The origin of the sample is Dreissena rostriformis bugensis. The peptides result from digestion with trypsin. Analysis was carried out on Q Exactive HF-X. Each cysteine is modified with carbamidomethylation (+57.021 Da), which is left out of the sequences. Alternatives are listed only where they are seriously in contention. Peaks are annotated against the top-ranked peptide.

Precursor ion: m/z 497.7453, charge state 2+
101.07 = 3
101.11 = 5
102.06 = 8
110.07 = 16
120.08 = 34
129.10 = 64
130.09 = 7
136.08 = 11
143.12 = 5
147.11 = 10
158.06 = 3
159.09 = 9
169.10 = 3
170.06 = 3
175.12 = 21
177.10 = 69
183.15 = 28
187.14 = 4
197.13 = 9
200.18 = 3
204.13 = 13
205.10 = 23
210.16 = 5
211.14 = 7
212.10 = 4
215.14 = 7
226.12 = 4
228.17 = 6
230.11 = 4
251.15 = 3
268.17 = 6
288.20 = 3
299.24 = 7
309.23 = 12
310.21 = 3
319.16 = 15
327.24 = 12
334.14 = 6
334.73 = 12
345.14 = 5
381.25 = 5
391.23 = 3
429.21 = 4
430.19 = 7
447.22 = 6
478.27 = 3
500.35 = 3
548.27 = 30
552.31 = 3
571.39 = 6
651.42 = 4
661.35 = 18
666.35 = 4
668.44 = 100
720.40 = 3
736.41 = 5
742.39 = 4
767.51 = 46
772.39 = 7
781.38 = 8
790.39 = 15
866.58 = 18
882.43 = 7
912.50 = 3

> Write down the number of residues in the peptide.
The peptide has 9 residues.

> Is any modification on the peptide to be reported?
None.

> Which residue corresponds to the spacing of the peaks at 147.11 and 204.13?
The gap is 57.02, which matches glycine (G), residue mass 57.02.

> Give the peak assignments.
147.11: y1 | 204.13: y2 | 319.16: y3 | 661.35: y6 | 790.39: y7 | 205.10: b2 | 334.14: b3 | 447.22: b4 | 548.27: b5 | 129.10: y1-H2O | 130.09: y1-NH3 | 430.19: y4-NH3 | 772.39: y7-H2O | 429.21: b4-H2O | 177.10: a2 | 345.14: int. TQD | 101.07: imm Q | 101.11: imm K | 102.06: imm E | 120.08: imm F

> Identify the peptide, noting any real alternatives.
GFEITQDGK
Probability correct: 99%

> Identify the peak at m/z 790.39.
Identity of m/z 790.39: y7 - the last 7 residues (EITQDGK), charge 1+.

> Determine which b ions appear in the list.
b2, b3, b4 and b5.